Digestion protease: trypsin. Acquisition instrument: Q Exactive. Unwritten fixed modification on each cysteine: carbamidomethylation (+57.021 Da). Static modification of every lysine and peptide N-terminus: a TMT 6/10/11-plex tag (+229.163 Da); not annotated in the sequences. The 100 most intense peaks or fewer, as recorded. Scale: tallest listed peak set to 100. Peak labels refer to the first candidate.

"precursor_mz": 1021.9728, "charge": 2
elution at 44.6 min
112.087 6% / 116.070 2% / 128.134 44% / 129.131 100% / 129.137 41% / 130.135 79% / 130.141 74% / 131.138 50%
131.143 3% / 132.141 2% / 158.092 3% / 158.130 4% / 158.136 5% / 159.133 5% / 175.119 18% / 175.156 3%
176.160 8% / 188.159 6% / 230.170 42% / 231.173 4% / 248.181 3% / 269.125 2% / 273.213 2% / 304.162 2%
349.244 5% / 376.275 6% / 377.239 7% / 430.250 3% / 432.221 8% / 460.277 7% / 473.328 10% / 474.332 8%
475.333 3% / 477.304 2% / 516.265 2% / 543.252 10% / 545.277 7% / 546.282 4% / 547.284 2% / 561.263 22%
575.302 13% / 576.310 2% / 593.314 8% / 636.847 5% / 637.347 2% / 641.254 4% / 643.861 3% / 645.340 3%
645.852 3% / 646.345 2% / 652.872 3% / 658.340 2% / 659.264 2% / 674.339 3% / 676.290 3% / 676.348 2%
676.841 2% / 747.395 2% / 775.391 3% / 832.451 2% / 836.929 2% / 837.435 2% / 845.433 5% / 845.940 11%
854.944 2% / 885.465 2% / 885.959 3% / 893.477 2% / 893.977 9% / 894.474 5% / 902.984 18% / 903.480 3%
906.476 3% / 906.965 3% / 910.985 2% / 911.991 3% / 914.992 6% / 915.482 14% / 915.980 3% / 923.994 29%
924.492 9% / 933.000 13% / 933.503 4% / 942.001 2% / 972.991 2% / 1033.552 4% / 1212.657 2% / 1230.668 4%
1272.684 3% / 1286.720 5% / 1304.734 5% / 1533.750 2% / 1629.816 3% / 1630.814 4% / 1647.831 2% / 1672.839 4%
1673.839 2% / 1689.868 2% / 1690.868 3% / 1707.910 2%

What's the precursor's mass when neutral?
By the relation M = (m/z − 1.00728) × 2, M is 2041.931 Da.

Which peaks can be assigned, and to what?
175.119 y1; 304.162 y2; 432.221 y3; 561.263 y4; 676.290 y5; 1033.552 y6; 377.239 b1; 158.092 y1-NH3; 543.252 y4-H2O; 659.264 y5-NH3; 1272.684 y8-H3PO4; 636.847 y8-H3PO4(2+); 460.277 b2-H3PO4; 575.302 b3-H3PO4; 349.244 a1; 972.991 parent-H3PO4(2+); 112.087 immonium R-NH3; 230.170 tag ion; 128.134 tag reporter; 129.131 tag reporter; 129.137 tag reporter; 130.135 tag reporter; 130.141 tag reporter; 131.138 tag reporter; 131.143 tag reporter; 132.141 tag reporter M+1; 231.173 tag ion M+1; 576.310 b3-H3PO4 M+1; 637.347 y8-H3PO4(2+) M+1

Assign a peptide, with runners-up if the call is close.
FT[+79.9663]DT[+79.9663]RKDEQER
Confidence in the match: firm

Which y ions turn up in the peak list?
y1, y2, y3, y4, y5 and y6.